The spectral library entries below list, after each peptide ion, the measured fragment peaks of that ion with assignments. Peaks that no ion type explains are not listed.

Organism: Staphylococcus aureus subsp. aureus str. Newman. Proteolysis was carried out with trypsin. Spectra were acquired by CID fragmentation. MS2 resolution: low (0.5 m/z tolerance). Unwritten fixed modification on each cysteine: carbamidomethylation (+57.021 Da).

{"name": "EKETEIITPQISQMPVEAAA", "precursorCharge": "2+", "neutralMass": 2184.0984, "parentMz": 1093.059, "mz": [557.25,712.32,825.49,843.39,903.57,926.52,944.47,1048.65,1152.65,1224.65,1241.60,1242.41,1264.81,1282.70,1342.68,1369.83,1497.84,1568.78,1610.85,1628.89], "y": [0.077,0.054,0.150,0.191,0.046,0.301,0.421,0.168,0.055,0.033,1.000,0.034,0.051,0.147,0.518,0.033,0.062,0.056,0.066,0.171], "ann": ["y6","b6-H2O","b7-H2O","b7","y9","b8-H2O","b8","b19++","b10-NH3","y12-NH3","y12","y12 M+1","b11-H2O","b11","y13","b12","b13","y15","b14-H2O","b14"]}
Estimated confidence: 0.99